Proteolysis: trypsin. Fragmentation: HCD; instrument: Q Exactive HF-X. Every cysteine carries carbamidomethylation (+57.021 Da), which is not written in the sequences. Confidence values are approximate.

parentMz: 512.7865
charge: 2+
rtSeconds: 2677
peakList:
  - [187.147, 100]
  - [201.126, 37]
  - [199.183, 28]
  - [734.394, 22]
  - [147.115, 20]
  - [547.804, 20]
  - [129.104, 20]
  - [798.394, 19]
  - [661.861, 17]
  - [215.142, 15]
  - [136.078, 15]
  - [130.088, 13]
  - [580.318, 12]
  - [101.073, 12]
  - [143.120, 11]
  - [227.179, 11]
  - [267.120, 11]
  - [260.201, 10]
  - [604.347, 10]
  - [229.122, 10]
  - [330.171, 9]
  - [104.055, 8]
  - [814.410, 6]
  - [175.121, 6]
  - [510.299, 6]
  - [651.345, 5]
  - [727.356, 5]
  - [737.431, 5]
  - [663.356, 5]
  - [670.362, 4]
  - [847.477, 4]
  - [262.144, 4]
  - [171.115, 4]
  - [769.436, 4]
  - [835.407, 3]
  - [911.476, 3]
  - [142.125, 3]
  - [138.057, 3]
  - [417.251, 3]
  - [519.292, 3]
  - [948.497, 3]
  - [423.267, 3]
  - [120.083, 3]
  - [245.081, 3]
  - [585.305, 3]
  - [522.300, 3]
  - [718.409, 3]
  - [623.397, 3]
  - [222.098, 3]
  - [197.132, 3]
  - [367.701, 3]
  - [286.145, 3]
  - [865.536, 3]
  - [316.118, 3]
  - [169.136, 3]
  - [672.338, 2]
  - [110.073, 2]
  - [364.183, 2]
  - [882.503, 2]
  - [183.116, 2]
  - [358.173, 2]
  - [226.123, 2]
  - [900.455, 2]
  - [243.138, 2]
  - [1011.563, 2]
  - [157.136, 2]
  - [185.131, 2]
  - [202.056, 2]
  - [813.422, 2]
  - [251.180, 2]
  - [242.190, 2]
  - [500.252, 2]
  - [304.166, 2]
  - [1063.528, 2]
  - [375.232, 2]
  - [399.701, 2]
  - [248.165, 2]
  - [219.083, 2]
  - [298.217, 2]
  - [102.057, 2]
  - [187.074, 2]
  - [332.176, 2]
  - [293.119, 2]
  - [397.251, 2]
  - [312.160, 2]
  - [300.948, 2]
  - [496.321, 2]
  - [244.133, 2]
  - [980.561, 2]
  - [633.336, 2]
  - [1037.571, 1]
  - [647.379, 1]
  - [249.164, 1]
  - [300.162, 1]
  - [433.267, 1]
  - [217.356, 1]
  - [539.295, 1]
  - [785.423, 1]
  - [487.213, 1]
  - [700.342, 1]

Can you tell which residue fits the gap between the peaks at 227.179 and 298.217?
Observed difference: 71.038. Matching residue: alanine (A). Residue mass: 71.037.

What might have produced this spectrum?
LLAM(+15.99)YLER (confidence 0.99)

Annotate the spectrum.
102.057: imm(E), 104.055: imm(M), 136.078: imm(Y), 175.121: y1, 199.183: a2, 227.179: b2, 298.217: b3, 304.166: y2, 364.183: y5++, 367.701: y6-CH4SO++, 399.701: y6++, 417.251: y3, 580.318: y4, 663.356: y5-CH4SO, 727.356: y5, 734.394: y6-CH4SO, 798.394: y6, 847.477: y7-CH4SO, 911.476: y7
Probable second peptide in the scan: VADEIEIVGIHDTK (3+, m/z 513.61): 147.115: y1, 171.115: b2, 248.165: y2, 286.145: b3, 500.252: y4, 670.362: y6, 769.436: y7, 1011.563: y9